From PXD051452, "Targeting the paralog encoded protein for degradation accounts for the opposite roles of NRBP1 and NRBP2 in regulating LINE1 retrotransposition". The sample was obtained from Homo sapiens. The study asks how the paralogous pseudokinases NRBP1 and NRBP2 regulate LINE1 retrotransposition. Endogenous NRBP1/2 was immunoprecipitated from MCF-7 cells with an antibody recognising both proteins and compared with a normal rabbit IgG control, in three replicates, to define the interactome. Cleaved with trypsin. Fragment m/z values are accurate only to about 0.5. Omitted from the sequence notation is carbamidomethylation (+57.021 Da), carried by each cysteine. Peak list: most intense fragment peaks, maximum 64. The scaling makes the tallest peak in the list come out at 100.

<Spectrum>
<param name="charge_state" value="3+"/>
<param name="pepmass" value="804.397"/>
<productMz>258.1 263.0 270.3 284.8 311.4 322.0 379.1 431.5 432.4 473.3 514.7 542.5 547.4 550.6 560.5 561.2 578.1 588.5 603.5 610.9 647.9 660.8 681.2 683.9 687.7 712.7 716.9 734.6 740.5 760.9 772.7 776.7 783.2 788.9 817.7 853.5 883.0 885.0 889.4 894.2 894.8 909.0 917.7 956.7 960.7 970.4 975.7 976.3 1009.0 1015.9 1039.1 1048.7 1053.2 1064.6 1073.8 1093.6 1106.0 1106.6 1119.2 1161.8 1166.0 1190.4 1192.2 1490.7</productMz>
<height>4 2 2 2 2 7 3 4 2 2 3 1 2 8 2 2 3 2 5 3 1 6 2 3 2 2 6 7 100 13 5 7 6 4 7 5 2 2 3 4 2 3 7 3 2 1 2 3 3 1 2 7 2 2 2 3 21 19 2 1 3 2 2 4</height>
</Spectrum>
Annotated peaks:
y9++ 547.4
b5 578.1
y11++ 660.8
y13++ 760.9
y14++ 817.7
y16++ 917.7
y18++ 1048.7
y9 1093.6
y19++ 1106.0
Candidates, best first:
1. SLDM[+15.9949]DSIIAEVKAQYE[+14.0157]DIANR: 75%
2. SLDM[+15.9949]DSIIAEVKAQYED[+14.0157]IANR: 5%
3. anything else: 20%